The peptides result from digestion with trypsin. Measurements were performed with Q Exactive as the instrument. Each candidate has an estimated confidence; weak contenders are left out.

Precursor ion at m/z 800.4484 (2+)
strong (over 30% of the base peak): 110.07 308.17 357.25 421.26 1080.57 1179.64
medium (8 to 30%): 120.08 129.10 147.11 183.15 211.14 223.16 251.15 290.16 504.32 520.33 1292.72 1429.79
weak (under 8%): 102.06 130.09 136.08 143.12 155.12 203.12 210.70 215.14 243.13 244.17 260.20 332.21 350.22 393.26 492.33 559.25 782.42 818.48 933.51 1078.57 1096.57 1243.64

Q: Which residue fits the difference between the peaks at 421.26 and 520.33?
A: The spacing of 99.07 matches valine (V), whose residue mass is 99.07.

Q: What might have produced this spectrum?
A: GIHLVFDQSVFPLK (prob. 99%)

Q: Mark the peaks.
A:
b3 308.17
y3 357.25
imm(H) 110.07
b4 421.26
y10 1179.64
y9 1080.57
b3-H2O 290.16
y4 504.32
int IH 251.15
y11 1292.72
y1 147.11
b5 520.33
imm(F) 120.08
y12 1429.79
int PL-CO 183.15
y1-H2O 129.10
int IH-CO 223.16
int PL 211.14
a4 393.26
y1-NH3 130.09
y2 260.20
y8 933.51
b11 1243.64
b10-H2O 1078.57
a2 143.12
int HLV 350.22
y7 818.48
a5 492.33
b7 782.42
b10 1096.57

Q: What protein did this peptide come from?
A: Aerobic glycerol-3-phosphate dehydrogenase (glpD, P18158), residues 256 to 269.

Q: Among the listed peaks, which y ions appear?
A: y1, y2, y3, y4, y7, y8, y9, y10, y11 and y12.

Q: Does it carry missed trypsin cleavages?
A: No, none.